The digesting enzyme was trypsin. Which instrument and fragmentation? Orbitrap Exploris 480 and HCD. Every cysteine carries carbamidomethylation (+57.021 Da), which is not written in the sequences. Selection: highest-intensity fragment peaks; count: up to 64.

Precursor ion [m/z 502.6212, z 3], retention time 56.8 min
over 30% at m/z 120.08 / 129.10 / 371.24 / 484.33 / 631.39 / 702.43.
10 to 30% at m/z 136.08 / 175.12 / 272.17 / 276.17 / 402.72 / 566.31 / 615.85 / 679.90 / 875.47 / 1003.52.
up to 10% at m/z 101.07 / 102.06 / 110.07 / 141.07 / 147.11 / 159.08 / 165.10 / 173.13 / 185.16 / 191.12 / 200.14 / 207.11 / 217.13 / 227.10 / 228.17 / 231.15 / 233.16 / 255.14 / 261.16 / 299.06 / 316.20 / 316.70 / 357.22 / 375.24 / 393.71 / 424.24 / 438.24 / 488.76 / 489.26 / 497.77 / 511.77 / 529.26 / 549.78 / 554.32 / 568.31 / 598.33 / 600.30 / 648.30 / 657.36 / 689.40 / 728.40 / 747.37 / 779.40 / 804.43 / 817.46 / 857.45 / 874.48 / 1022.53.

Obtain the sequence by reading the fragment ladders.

Precursor: m/z 502.6212; charge: 3+; neutral mass: 1504.842 Da.

y ions: C-terminus first, starting mass water plus a proton (19.018):
y1 175.12: +156.10 = R
y2 272.17: +97.05 = P
y3 371.24: +99.07 = V
y4 484.33: +113.09 = L/I
y5 631.39: +147.06 = F
y6 702.43: +71.04 = A
y7 817.46: +115.03 = D
y8 874.48: +57.02 = G
y9 1003.52: +129.04 = E
Gap from the last y ion to MH+: 502.33 = a gap (residues unknown)

b fragments, read from the N-terminus, starting with one proton (1.007):
b2 276.17: +275.16 = a gap that could be F + K
b3 375.24: +99.07 = V
b 689.40: +314.16 = a gap that could be K + W
b 804.43: +115.03 = D
b 875.47: +71.04 = A
b 1022.53: +147.06 = F

Joining the ladders at b 375.24 and y 1003.52: 128.10 = K

Sequence with mass gaps: {275.16}VKEGDAFLVPR. Read L as L or I.

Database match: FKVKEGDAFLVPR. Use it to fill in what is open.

275.16 Da is FK, whose residues add up to 275.163.
Total: 1504.840 Da calculated, 1504.842 Da from the precursor.

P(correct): 0.99
Marked peaks: 102.06 immonium E, 120.08 immonium F, 175.12 y1, 228.17 int(KV), 233.16 int(FL-CO), 255.14 y2-NH3, 261.16 int(FL), 272.17 y2, 276.17 b2, 316.20 y5++, 371.24 y3, 375.24 b3, 393.71 b7-H2O++, 402.72 b7++, 438.24 b8++, 484.33 y4, 511.77 b9++, 566.31 y10++, 568.31 b10++, 615.85 y11++, 631.39 y5, 657.36 b12-H2O++, 679.90 y12++, 689.40 b6, 702.43 y6, 804.43 b7, 817.46 y7, 857.45 b8-H2O, 874.48 y8, 875.47 b8, 1003.52 y9, 1022.53 b9